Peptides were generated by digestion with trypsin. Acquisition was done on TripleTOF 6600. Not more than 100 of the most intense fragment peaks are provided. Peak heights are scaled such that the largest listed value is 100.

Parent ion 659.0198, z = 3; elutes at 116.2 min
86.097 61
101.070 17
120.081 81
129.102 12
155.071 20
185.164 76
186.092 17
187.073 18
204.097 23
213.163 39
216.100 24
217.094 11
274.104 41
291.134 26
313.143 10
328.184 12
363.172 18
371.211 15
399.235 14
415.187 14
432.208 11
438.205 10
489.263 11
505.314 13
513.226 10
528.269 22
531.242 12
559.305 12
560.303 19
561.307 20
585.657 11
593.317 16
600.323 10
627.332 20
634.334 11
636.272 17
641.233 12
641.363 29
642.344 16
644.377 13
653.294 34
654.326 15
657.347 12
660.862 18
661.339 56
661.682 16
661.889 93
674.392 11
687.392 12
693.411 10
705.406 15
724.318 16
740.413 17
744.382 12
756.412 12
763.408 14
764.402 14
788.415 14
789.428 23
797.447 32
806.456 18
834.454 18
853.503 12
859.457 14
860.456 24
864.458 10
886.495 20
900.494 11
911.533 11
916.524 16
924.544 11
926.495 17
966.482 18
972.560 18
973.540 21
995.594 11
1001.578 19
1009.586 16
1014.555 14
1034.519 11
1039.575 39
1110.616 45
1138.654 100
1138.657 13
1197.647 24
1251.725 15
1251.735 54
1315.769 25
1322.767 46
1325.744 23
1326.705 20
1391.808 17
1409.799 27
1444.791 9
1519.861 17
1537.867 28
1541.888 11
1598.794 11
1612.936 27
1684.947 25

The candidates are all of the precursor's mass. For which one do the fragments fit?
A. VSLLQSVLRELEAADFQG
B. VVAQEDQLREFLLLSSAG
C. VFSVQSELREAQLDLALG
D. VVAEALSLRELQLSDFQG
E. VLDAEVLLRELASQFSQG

The answer is VLDAEVLLRELASQFSQG, option E. Matched b and y ions: 2 for A, 0 for B, 2 for C, 2 for D and 22 for E.

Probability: 99%
Fragment matches:
- b10, 1138.654
- b12^2+, 661.889
- immonium F, 120.081
- a2, 185.164
- immonium L/I, 86.097
- b11, 1251.735
- b12, 1322.767
- y3-17, 274.104
- b2, 213.163
- y6, 653.294
- b14, 1537.867
- b13, 1409.799
- y3, 291.134
- b15, 1684.947
- internal SQ, 216.100
- y2, 204.097
- b5, 528.269
- b10-17^2+, 561.307
- b6, 627.332
- b16^2+, 886.495
- b15-17^2+, 834.454
- y2-17, 187.073
- immonium Q, 101.070
- b14-18, 1519.861
- b7, 740.413
- b13-18, 1391.808
- y6-17, 636.272
- y7, 724.318
- b9, 1009.586
- b13^2+, 705.406
- internal LRE, 399.235
- internal DAEV, 415.187
- b9^2+, 505.314
- b3, 328.184
- b8, 853.503
- y4, 438.205